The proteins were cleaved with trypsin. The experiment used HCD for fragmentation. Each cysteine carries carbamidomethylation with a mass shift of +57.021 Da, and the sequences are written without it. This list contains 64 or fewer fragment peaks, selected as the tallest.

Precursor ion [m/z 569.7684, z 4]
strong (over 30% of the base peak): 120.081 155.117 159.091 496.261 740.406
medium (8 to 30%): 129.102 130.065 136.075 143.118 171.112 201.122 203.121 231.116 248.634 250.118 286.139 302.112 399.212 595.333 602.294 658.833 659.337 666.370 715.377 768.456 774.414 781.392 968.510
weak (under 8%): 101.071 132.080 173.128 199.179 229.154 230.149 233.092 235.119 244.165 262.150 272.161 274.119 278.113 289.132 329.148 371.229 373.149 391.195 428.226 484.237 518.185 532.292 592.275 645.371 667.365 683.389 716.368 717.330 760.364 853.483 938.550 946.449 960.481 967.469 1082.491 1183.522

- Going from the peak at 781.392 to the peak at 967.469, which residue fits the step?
  The match is tryptophan (W): gap 186.077, residue mass 186.079.

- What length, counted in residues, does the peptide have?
  It has 19 residues.

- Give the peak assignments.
  101.07  Q immonium
120.08  F immonium
143.12  internal AV-CO
159.09  W immonium
171.11  internal AV
203.12  a(2)
230.15  internal TK
231.12  b(2)
235.12  internal PH
248.63  y(4)++
262.15  y(2)
274.12  internal DW-CO
286.14  internal DAV
302.11  internal DW
373.15  internal WDA
391.20  y(7)++
399.21  y(3)
484.24  y(8)++
496.26  y(4)
518.19  internal TDWD
592.28  y(10)++
595.33  y(5)
666.37  y(6)
760.36  b(7)
781.39  y(7)
946.45  b(8)
967.47  y(8)
1082.49  y(9)

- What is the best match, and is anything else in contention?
  VMTKDGQWFTDWDAVPHSR, 0.99

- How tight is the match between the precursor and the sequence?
  Calculated m/z 569.7693 implies an error of -1.6 ppm.

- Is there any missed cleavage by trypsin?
  Number missed: 1, directly after K4.

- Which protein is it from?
  RNA cytosine C(5)-methyltransferase NSUN2 (NSUN2, Q08J23), residues 366 to 384.

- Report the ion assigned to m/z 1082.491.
  The signal at m/z 1082.491 corresponds to y(9), namely the last 9 residues (DWDAVPHSR), charge 1+.